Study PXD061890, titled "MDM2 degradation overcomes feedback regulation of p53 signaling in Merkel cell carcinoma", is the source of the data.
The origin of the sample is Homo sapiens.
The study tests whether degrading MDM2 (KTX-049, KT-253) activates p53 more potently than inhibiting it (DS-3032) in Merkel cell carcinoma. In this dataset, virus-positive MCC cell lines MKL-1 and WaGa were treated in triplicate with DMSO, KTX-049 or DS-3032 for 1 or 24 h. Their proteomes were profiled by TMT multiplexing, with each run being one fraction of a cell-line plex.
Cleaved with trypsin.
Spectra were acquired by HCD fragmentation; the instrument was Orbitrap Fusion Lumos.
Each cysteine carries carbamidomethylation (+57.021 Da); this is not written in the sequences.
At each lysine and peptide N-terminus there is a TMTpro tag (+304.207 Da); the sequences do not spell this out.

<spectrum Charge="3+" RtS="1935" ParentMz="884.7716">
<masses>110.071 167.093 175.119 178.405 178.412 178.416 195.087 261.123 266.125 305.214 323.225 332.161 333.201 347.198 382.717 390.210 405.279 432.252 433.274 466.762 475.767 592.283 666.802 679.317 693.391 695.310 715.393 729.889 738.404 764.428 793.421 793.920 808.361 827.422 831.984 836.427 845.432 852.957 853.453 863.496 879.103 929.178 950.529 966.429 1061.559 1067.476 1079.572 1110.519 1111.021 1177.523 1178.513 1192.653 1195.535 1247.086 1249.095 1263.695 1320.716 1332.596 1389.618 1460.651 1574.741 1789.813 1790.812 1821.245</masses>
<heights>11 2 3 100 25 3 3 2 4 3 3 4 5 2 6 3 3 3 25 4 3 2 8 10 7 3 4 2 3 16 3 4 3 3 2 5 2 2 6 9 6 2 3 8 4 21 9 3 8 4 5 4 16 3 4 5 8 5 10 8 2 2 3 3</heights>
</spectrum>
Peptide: QPYAVSELAGHQTSAESW[Oxidation]GTGR (fairly high)
Modifications: oxidation on W18
Precursor mass error: +1.1 ppm
Source protein: Large ribosomal subunit protein uL4 (RPL4, P36578)
Neutral mass: 2651.293 Da
Assigned peaks: 433.274 b(1) | 1067.476 y(10) | 764.428 b(4) | 1195.535 y(11) | 110.071 H immonium | 1389.618 y(13) | 679.317 y(6) | 863.496 b(5) | 1079.572 b(7) | 966.429 y(9) | 1460.651 y(14) | 666.802 y(12) 2+ | 1320.716 b(10) | 693.391 b(3) | 879.103 precursor-NH3 3+ | 1332.596 y(12) | 1178.513 y(11)-NH3 | 1263.695 b(9) | 1192.653 b(8) | 1177.523 y(11)-H2O | 266.125 HQ internal | 332.161 PYA internal | 793.920 b(12) 2+ iso1 | 1061.559 b(7)-H2O | 808.361 y(7) | 405.279 a(1) | 695.310 y(13) 2+ | 1790.812 y(17) iso1 | 950.529 b(6) | 305.214 tag ion | 1110.519 y(21) 2+ | 793.421 b(12) 2+ | 195.087 GH internal | 390.210 y(4) | 175.119 y(1) | 592.283 y(5) | 167.093 GH-CO internal | 1789.813 y(17) | 261.123 PY internal